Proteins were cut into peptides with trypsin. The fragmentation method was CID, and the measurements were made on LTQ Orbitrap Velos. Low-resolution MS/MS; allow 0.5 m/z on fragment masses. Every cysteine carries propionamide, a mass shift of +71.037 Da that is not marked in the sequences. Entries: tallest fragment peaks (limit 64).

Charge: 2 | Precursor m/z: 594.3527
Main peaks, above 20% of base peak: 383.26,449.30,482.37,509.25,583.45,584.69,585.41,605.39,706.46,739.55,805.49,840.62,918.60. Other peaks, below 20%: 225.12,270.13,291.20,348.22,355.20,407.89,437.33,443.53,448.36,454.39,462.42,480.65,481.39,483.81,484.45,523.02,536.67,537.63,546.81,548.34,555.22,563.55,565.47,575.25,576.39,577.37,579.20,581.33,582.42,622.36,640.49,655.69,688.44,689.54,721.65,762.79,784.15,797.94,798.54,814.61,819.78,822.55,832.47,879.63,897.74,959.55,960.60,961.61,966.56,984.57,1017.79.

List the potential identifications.
GLVLVTGVTGSGK
P(correct): 99%

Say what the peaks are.
y3	291.20
y4	348.22
y5	449.30
y6	548.34
y7	605.39
y8	706.46
y9	805.49
y10	918.60
y11	1017.79
y11^2+	509.25
b3	270.13
b4	383.26
b5	482.37
b6	583.45
b7	640.49
b8	739.55
b9	840.62
b10	897.74
b11	984.57
y8-18	688.44
b6-18	565.47
b7-18	622.36
b9-18	822.55
b10-18	879.63
b11-18	966.56
a5	454.39
precursor-18^2+	585.41
y8-18 13C	689.54